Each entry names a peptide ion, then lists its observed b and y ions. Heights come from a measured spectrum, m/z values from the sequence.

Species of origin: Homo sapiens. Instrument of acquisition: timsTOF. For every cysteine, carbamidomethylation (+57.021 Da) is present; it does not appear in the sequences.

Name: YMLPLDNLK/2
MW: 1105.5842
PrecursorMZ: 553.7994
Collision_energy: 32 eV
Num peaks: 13
260.20 10 y2
295.11 17 b2
374.24 11 y3
408.20 4 b3
489.27 9 y4
505.25 8 b4
602.35 8 y5
699.40 100 y6
733.36 4 b6
812.49 37 y7
847.40 5 b7
943.53 13 y8
960.49 8 b8

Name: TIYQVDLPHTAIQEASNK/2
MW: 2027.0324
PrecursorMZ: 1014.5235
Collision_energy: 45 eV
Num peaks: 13
261.16 92 y2
348.19 100 y3
506.26 54 b4
605.33 58 b5
676.33 62 y6
720.36 65 b6
833.44 32 b7
1098.55 77 y10
1195.61 30 y11
1308.69 49 y12
1423.72 63 y13
1522.79 75 y14
1680.86 60 b15

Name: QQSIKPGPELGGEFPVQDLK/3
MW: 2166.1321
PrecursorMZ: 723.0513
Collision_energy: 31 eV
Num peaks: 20
503.28 58 y4
516.77 57 y9^2
539.80 61 b10^2
545.28 26 y10^2
568.31 45 b11^2
585.34 23 b5
602.35 30 y5
661.34 41 b13^2
699.40 100 y6
734.88 42 b14^2
743.38 27 y14^2
791.91 46 y15^2
846.47 29 y7
912.50 45 y17^2
956.01 38 y18^2
975.51 29 y8
1011.02 20 b19^2
1020.04 37 y19^2
1032.54 26 y9
1089.56 14 y10

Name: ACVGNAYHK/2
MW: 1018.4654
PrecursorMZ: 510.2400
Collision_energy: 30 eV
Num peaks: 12
232.08 11 b2
284.17 21 y2
331.14 17 b3
388.16 22 b4
447.24 21 y3
518.27 20 y4
573.24 19 b6
632.32 13 y5
689.34 60 y6
736.31 7 b7
788.40 100 y7
948.44 11 y8

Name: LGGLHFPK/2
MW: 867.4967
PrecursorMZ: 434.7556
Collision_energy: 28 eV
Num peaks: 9
228.13 48 b3
341.22 58 b4
391.23 62 y3
478.28 35 b5
528.29 67 y4
625.35 23 b6
698.40 48 y6
722.40 100 b7
755.42 29 y7

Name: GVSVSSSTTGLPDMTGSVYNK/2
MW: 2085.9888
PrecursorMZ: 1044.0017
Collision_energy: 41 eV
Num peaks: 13
424.22 100 y3
517.26 34 b6
604.29 57 b7
667.34 32 y6
768.39 42 y7
806.39 65 b9
863.41 55 b10
976.49 59 b11
1111.51 33 y10
1224.59 53 y11
1281.61 31 y12
1382.66 55 y13
1483.71 21 y14

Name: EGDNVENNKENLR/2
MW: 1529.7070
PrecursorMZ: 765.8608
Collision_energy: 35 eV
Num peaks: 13
302.10 62 b3
402.25 94 y3
416.14 25 b4
515.21 100 b5
531.29 45 y4
644.25 84 b6
659.38 60 y5
758.30 55 b7
773.43 58 y6
887.47 61 y7
1016.51 87 y8
1115.58 62 y9
1129.48 39 b10

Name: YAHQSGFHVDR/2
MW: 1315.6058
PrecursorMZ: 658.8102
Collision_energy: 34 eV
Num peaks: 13
235.11 33 b2
372.17 54 b3
500.23 57 b4
526.27 100 y4
587.26 53 b5
644.28 54 b6
730.36 24 y6
791.35 34 b7
817.40 67 y7
928.41 58 b8
945.45 65 y8
1082.51 25 y9
1142.50 23 b10